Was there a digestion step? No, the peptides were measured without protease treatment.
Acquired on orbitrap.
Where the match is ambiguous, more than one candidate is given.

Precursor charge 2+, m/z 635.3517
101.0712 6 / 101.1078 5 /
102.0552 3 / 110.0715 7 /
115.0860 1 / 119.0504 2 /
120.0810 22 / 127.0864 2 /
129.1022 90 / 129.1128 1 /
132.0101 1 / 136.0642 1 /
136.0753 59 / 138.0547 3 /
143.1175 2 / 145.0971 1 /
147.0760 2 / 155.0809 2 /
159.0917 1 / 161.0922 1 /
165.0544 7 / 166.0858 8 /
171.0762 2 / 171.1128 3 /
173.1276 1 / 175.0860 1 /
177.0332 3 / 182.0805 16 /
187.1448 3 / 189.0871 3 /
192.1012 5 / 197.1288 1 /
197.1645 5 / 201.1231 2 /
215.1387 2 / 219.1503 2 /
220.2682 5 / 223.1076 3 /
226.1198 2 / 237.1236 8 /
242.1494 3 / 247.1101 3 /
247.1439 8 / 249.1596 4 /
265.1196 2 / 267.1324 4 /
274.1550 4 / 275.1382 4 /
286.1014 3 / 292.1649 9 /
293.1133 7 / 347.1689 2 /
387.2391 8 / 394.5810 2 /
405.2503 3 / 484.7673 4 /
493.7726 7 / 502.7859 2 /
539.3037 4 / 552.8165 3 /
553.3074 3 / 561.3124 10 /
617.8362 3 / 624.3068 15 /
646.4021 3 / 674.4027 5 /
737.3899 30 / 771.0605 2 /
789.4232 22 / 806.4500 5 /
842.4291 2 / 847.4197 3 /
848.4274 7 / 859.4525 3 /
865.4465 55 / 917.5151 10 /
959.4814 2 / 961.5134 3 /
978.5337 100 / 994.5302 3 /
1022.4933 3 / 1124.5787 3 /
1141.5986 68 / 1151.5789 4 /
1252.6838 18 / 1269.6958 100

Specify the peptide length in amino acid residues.
10 residues long.

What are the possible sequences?
KYLQLTRNSF [99%]

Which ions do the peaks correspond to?
166.0858 → y(1)
624.3068 → y(5)
737.3899 → y(6)
865.4465 → y(7)
978.5337 → y(8)
1141.5986 → y(9)
292.1649 → b(2)
405.2503 → b(3)
646.4021 → b(5)
552.8165 → b(9)^2+
848.4274 → y(7)-17
961.5134 → y(8)-17
1124.5787 → y(9)-17
274.1550 → b(2)-18
275.1382 → b(2)-17
387.2391 → b(3)-18
101.1078 → a(1)
1269.6958 → precursor
187.1448 → int(LT-28)
197.1288 → int(LT-18)
215.1387 → int(LT)
242.1494 → int(LQ)
101.0712 → immonium Q
120.0810 → immonium F
129.1128 → immonium R
136.0753 → immonium Y

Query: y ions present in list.
y1, y5, y6, y7, y8 and y9.

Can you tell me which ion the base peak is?
m/z 978.5337 is due to y(8), that is, the last 8 residues (LQLTRNSF), charge 1+.

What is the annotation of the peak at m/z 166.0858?
The signal at m/z 166.0858 is annotated y(1): the last residue (F), charge 1+.